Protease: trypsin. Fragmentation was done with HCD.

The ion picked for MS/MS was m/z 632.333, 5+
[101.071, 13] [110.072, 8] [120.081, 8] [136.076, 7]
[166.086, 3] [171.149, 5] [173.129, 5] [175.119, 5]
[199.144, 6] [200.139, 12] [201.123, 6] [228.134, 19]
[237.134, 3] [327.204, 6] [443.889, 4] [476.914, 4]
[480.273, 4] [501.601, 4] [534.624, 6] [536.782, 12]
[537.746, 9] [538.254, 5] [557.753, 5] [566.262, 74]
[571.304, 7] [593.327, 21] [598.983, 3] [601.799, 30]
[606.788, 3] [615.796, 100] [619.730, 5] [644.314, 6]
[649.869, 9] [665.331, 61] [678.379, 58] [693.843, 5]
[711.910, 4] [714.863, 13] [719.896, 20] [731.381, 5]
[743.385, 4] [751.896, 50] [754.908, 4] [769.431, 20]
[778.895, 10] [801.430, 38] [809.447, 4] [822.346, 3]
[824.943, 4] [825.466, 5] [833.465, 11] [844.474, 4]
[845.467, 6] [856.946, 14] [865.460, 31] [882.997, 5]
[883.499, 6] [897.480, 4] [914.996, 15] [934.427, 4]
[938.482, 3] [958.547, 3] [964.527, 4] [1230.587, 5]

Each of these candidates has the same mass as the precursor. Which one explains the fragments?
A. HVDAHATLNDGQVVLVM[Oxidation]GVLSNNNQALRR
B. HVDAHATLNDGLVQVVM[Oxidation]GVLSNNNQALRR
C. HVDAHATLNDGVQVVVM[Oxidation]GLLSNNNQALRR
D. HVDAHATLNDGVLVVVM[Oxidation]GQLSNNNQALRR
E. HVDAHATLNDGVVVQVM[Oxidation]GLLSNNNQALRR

Selected: E, HVDAHATLNDGVVVQVM[Oxidation]GLLSNNNQALRR.

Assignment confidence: 99%
Marked peaks:
101.071 → Imm-Q
110.072 → Imm-H
171.149 → int. VV-CO
173.129 → int. LS-CO
175.119 → y1
199.144 → int. VV
200.139 → int. LN-CO
201.123 → int. LS
228.134 → int. LN
237.134 → b2
327.204 → int. VVQ
443.889 → b13^3
476.914 → b14^3
501.601 → y13^3
534.624 → y14^3
536.782 → y9^2
537.746 → b10^2
557.753 → b11-NH3^2
566.262 → b11^2
593.327 → y10^2
606.788 → b12-H2O^2
615.796 → b12^2
649.869 → y11^2
665.331 → b13^2
678.379 → y12^2
714.863 → b14^2
719.896 → y13-CH4SO^2
743.385 → y13-NH3^2
751.896 → y13^2
769.431 → y14-CH4SO^2
778.895 → b15^2
801.430 → y14^2
833.465 → y15-CH4SO^2
856.946 → y15-NH3^2
865.460 → y15^2
882.997 → y16-CH4SO^2
883.499 → y16-CH4SO^2 13C
914.996 → y16^2
964.527 → y17^2
1230.587 → b12